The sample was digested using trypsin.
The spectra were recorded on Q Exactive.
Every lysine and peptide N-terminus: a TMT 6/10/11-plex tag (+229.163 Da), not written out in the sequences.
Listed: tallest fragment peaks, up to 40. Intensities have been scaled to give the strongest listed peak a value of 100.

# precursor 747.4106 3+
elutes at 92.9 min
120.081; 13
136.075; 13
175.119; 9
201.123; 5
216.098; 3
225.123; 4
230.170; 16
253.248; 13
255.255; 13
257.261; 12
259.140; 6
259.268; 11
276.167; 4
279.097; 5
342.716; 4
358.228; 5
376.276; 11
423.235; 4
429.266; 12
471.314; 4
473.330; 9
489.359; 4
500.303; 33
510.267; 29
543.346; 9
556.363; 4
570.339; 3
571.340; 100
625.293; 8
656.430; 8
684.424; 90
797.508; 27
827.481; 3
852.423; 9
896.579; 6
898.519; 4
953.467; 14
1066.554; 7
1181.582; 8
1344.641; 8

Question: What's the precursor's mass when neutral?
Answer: 2239.210 Da, where the mass equals 3 times (m/z − 1.00728).

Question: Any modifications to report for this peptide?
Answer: No, none to report.

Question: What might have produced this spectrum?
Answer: GAAAAIIVYDITNLDSFTR
Match probability: 0.99
Alternative assignments: none found

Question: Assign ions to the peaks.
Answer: {"120.08": "Imm-F", "136.08": "Imm-Y", "175.12": "y1", "216.10": "internal TN", "230.17": "cleaved tag", "259.14": "y2-NH3", "276.17": "y2", "279.10": "internal YD", "358.23": "b2", "423.24": "y3", "429.27": "b3", "500.30": "b4", "510.27": "y4", "543.35": "a5", "571.34": "b5", "625.29": "y5", "656.43": "a6", "684.42": "b6", "797.51": "b7", "852.42": "y7", "896.58": "b8", "953.47": "y8", "1066.55": "y9", "1181.58": "y10", "1344.64": "y11"}

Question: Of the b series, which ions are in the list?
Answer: b2, b3, b4, b5, b6, b7 and b8.

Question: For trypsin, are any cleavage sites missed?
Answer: No site was missed.

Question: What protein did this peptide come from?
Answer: Ras- protein rhn1 (KIW84_021422, A0A9D4YDI4, Pisum sativum), residues 124 to 142.